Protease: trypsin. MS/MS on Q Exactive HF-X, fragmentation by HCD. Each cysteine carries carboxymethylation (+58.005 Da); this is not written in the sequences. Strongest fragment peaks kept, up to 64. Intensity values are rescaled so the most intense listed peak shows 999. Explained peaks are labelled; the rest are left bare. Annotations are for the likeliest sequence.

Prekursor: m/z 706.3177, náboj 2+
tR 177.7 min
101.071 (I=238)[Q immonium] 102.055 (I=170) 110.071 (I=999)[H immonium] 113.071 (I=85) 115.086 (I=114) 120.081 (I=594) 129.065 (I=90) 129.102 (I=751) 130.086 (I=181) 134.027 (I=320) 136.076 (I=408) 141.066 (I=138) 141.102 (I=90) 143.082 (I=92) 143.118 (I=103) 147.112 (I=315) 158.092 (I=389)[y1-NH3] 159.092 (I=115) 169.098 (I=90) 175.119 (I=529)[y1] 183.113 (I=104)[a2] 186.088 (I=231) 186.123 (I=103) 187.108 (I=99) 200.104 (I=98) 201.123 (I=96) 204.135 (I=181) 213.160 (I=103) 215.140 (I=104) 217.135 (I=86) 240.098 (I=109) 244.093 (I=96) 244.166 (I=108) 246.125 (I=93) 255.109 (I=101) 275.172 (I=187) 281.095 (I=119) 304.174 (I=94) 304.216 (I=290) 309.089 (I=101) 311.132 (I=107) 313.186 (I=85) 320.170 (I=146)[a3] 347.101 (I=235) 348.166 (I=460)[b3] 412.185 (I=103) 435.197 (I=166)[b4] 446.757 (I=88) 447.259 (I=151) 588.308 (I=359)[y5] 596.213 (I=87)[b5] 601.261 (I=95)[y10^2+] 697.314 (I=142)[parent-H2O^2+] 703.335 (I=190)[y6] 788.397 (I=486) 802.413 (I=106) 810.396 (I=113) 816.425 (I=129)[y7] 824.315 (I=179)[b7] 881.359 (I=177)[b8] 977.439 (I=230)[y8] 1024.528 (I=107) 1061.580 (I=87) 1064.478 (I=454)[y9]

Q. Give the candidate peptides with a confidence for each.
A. (-17.03)-QVHSCLDGLQDR (almost certain)